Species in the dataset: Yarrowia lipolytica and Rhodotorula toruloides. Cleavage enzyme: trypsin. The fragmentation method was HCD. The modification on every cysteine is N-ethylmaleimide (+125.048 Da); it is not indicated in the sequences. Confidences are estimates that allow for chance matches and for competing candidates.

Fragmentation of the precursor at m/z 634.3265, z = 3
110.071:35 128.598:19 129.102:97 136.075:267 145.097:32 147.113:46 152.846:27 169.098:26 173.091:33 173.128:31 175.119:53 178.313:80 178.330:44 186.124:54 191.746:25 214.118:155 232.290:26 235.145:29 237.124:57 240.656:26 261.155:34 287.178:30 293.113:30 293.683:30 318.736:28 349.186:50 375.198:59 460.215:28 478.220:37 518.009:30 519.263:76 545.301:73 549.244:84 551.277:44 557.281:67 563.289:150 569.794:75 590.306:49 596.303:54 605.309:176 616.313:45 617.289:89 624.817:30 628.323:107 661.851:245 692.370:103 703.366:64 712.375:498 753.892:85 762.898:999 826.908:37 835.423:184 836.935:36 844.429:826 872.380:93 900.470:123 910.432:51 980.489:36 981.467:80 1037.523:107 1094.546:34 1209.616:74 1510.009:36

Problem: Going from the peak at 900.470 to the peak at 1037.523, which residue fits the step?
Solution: The step is 137.053; histidine (H) has residue mass 137.059 and matches it.

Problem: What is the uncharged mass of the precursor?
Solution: Neutral mass = 3 × (m/z − 1.00728) = 1899.958 Da.

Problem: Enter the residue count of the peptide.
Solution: 19 residues.

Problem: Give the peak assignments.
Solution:
147.113,y1 +K
261.155,y2 +N
375.198,y4 +GG
545.301,y6 +GL
900.470,y9 +HAF
1037.523,y10 +H
519.263,y10^2
661.851,y13^2 +LAT
712.375,y14^2 +T
762.898,y15^2 +T
844.429,y16^2 +Y
563.289,y16^3
214.118,b3 +GGV
478.220,b5 +YT
692.370,b7 +TL
569.794,b11^2
1209.616,b12 +A
605.309,b12^2
129.102,y1-H2O
703.366,y14-H2O^2
753.892,y15-H2O^2
835.423,y16-H2O^2
460.215,b5-H2O
596.303,b12-H2O^2
186.124,a3
628.323,parent-H2O^3
145.097,internal-AT-CO
173.091,internal-AT
110.071,imm. H
136.075,imm. Y

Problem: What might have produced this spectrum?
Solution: GGVYTTLATHHAFGLGGNK
Probability correct: 99%
Other possibilities: nothing close